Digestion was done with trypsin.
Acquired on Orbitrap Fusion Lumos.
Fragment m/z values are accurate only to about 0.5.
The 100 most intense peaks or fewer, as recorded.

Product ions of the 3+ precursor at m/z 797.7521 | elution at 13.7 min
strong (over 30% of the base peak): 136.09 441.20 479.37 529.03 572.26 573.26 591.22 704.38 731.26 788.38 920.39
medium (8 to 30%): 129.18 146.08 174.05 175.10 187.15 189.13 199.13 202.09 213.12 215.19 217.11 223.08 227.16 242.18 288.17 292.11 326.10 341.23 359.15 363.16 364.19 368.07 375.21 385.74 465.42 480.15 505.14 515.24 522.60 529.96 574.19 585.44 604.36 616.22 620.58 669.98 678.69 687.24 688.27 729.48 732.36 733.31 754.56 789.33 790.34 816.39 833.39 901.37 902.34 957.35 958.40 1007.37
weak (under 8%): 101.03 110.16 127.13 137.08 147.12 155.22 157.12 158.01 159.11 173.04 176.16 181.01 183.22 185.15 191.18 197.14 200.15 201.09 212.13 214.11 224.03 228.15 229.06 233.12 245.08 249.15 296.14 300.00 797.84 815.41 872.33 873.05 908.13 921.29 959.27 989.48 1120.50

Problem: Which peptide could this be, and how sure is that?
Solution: LKYQAPDIDVQLSSELTDSLR
Posterior probability: 0.99

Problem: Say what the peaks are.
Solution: b10++ at 572.26, y14++ at 788.38, imm Y at 136.09, y6+ at 704.38, y8+ at 920.39, y5+ at 591.22, y1+ at 175.10, y3+ at 375.21, b5+ at 604.36, y7+ at 833.39, b4-H2O+ at 515.24, b8++ at 465.42, b2+ at 242.18, y2+ at 288.17, b7+ at 816.39, y9+ at 1007.37, y7-H2O+ at 815.41, y8+ iso1 at 921.29, y5++ at 296.14, y1-H2O+ at 157.12, y9-H2O+ at 989.48, y10+ at 1120.50

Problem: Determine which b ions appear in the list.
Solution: b2, b5, b7, b8 and b10.

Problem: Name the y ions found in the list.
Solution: y1, y2, y3, y5, y6, y7, y8, y9, y10 and y14.

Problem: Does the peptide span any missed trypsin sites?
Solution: 1 in total, after K2.

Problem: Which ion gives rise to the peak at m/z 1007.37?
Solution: m/z 1007.37 is y9+: the last 9 residues (SSELTDSLR), charge 1+.